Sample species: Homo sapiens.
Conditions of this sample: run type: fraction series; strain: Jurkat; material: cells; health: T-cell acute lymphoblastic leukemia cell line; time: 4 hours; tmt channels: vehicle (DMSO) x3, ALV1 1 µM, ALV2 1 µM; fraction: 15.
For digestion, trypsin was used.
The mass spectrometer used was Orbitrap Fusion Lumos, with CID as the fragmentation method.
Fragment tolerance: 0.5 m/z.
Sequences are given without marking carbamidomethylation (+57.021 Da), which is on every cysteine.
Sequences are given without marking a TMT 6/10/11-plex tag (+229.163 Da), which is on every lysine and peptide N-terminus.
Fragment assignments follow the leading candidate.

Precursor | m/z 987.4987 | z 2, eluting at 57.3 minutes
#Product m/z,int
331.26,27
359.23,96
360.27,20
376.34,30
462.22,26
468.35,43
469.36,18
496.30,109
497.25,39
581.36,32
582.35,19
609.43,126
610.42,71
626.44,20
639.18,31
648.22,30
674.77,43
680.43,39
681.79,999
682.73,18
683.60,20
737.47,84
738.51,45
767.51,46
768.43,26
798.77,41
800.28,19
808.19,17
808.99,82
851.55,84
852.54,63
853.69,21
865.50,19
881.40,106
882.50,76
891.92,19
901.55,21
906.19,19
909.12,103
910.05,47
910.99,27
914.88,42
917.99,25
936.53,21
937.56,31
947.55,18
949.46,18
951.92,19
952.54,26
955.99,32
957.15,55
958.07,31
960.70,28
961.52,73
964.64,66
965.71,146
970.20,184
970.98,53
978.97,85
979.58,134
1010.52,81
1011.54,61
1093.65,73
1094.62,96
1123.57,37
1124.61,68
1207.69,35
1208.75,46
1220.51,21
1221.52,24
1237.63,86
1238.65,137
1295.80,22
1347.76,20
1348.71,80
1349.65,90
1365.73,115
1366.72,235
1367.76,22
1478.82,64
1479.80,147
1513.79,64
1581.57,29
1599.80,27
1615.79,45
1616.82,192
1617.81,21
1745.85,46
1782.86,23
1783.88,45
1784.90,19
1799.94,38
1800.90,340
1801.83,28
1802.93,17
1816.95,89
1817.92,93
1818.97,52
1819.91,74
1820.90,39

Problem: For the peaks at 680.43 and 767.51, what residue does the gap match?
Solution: With a residue mass of 87.03, serine (S) matches the gap of 87.08.

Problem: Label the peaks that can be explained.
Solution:
462.22: y4
680.43: y6 +AF
767.51: y7 +S
881.40: y8 +N
1010.52: y9 +E
1123.57: y10 +L
1237.63: y11 +N
1478.82: y13 +LQ
1615.79: y14 +H
359.23: b1 +E
496.30: b2 +H
737.47: b4 +LQ
851.55: b5 +N
964.64: b6 +L
1093.65: b7 +E
1207.69: b8 +N
1799.94: b14
1220.51: y11-NH3
947.55: b6-NH3
1782.86: b14-NH3
331.26: a1
468.35: a2
581.36: a3
936.53: a6
609.43: b3 or y5
1348.71: b10-NH3 or y12-NH3
1365.73: y12 or b10
360.27: b1 M+1
497.25: b2 M+1
738.51: b4 M+1
768.43: y7 M+1
882.50: y8 M+1
1011.54: y9 M+1

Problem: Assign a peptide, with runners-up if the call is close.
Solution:
1. EHLQNLENSAFTADR (firm)

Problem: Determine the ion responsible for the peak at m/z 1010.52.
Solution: Ion y9 is the peak at m/z 1010.52: the last 9 residues (ENSAFTADR), charge 1+.

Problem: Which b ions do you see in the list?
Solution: b1, b2, b4, b5, b6, b7, b8 and b14.

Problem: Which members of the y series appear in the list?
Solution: y4, y6, y7, y8, y9, y10, y11, y13 and y14.

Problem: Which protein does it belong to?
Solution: Ubiquitin carboxyl-terminal hydrolase 3 (USP3, Q9Y6I4), residues 116 to 130.